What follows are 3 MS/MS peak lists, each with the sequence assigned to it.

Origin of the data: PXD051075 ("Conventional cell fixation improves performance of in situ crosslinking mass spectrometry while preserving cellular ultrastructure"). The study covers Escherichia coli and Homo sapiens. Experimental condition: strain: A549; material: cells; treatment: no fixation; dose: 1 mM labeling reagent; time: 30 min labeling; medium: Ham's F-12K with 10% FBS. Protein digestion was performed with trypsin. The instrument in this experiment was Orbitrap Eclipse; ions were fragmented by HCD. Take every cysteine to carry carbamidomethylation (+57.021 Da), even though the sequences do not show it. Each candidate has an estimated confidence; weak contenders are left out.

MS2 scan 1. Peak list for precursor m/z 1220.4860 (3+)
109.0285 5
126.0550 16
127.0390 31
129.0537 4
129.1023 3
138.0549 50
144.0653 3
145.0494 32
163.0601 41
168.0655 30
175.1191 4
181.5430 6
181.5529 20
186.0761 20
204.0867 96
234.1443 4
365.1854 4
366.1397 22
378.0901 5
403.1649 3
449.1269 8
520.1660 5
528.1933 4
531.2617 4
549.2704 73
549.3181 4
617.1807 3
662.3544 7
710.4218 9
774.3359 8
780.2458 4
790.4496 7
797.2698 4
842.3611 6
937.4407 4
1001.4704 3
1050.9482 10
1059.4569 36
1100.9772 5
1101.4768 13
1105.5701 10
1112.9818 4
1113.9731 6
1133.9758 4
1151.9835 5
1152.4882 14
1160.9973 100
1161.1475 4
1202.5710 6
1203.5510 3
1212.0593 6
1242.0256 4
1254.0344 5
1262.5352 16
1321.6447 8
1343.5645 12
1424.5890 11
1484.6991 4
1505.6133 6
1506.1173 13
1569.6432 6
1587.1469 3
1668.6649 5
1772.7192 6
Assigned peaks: 234.1443 y2 +SK, 365.1854 y3 +M, 549.2704 y5 +PS, 662.3544 y6 +I, 790.4496 y7 +K, 1105.5701 y9 +WE, 1321.6447 y11 +TD, 1484.6991 y12 +Y, 378.0901 b3 +CCG, 449.1269 b4 +A, 520.1660 b5 +A, 797.2698 b7 +NY, 1569.6432 b13, 129.1023 y1-H2O, 531.2617 y5-H2O, 617.1807 b6-NH3, 780.2458 b7-NH3, 138.0549 oxonium HexNAc fragment, 144.0653 oxonium HexNAc fragment, 168.0655 oxonium HexNAc-2H2O, 186.0761 oxonium HexNAc-H2O, 204.0867 oxonium HexNAc, 366.1397 oxonium HexHexNAc, 528.1933 oxonium Hex2HexNAc, 774.3359 Y1+++, 1059.4569 Y0++, 1160.9973 Y1++, 1262.5352 Y2++, 1343.5645 Y3++, 1424.5890 Y4++, 1505.6133 Y5++, 403.1649 int(PSMS), 1506.1173 Y5++ isotope
Putative peptide: CCGAAN[+1540.5285]YTDWEKIPSMSK at M+1 90%
Modifications: an N-glycan of composition HexNAc2Hex7 on N6
Theoretical neutral mass: 3657.4301 Da
Matched intensity: 67%
Order not shown by the fragments: C1-G3, T8-D9, W10-E11, P14-S15, S17-K18

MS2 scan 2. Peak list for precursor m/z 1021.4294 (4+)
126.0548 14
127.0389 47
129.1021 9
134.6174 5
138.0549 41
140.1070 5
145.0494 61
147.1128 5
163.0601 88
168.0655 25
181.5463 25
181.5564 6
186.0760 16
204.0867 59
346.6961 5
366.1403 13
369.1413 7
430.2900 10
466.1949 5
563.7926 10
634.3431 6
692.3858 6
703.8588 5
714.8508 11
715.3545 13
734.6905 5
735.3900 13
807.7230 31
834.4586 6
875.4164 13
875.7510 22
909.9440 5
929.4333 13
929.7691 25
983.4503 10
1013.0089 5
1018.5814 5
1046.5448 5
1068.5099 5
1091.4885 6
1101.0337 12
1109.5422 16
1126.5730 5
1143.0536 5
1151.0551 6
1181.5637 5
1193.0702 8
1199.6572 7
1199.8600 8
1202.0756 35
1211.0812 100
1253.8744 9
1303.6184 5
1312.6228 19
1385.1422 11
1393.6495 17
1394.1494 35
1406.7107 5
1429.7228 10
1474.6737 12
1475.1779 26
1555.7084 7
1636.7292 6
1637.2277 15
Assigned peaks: 430.2900 y3 +RVR, 692.3858 y5 +FD, 346.6961 y5++, 1126.5730 y8 +YRD, 563.7926 y8++, 909.9440 y14++, 1109.5422 y8-NH3, 1393.6495 b11-H2O, 138.0549 oxonium HexNAc fragment, 168.0655 oxonium HexNAc-2H2O, 186.0760 oxonium HexNAc-H2O, 204.0867 oxonium HexNAc, 366.1403 oxonium HexHexNAc, 807.7230 Y1+++, 875.4164 Y2+++, 929.4333 Y3+++, 983.4503 Y4+++, 1211.0812 Y1++, 1312.6228 Y2++, 1474.6737 Y4++, 1555.7084 Y5++, 875.7510 Y2+++ isotope, 929.7691 Y3+++ isotope, 1475.1779 Y4++ isotope
Putative peptide: VWN[+1864.6342]STFIEDYRDFDRVR 90%
Modifications: an N-glycan of composition HexNAc2Hex9 on N3
Theoretical neutral mass: 4081.6945 Da
Matched intensity: 48%
Order not shown by the fragments: V1-N3, S4-D9, Y10-D12, F13-D14, R15-R17

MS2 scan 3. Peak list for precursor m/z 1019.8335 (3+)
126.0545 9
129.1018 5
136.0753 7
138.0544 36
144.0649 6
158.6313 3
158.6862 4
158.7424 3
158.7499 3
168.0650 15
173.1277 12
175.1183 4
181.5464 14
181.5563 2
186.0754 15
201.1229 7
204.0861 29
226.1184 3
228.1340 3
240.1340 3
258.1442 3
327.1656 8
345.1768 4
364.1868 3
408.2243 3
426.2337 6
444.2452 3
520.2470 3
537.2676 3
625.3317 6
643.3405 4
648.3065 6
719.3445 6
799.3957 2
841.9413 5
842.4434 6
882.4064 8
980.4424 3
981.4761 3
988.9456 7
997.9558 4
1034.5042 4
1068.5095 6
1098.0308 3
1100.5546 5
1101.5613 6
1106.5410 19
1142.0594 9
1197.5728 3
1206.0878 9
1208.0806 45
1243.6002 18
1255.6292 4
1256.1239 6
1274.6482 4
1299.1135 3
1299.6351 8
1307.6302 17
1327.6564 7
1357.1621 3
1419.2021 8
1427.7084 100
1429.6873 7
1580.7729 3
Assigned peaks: 175.1183 y1 +R, 520.2470 y6, 648.3065 y8 +GA, 719.3445 y9 +A, 882.4064 y10 +Y, 981.4761 y11 +V, 1068.5095 y12 +S, 1580.7729 y18, 1106.5410 y24++, 1142.0594 y25++ +A, 1206.0878 y26++ +Q, 1255.6292 y27++ +V, 1327.6564 y29++ +GS, 201.1229 b2 +SL, 258.1442 b3 +G, 345.1768 b4 +S, 444.2452 b5 +V, 643.3405 b7 +QA, 1274.6482 b13, 1098.0308 y24-NH3++, 1197.5728 y26-NH3++, 240.1340 b3-H2O, 327.1656 b4-H2O, 426.2337 b5-H2O, 625.3317 b7-H2O, 173.1277 a2, 138.0544 oxonium HexNAc fragment, 144.0649 oxonium HexNAc fragment, 168.0650 oxonium HexNAc-2H2O, 186.0754 oxonium HexNAc-H2O, 204.0861 oxonium HexNAc, 1427.7084 Y0++, 228.1340 int(VQ), 136.0753 Imm-Y, 1256.1239 y27++ isotope
Putative peptide: SLGSVQAPSYGARPVSSAASVYAGAGGSGSR and O-linked sugar of composition HexNAc1 (+203.079 Da), position not fixed by the fragments 90%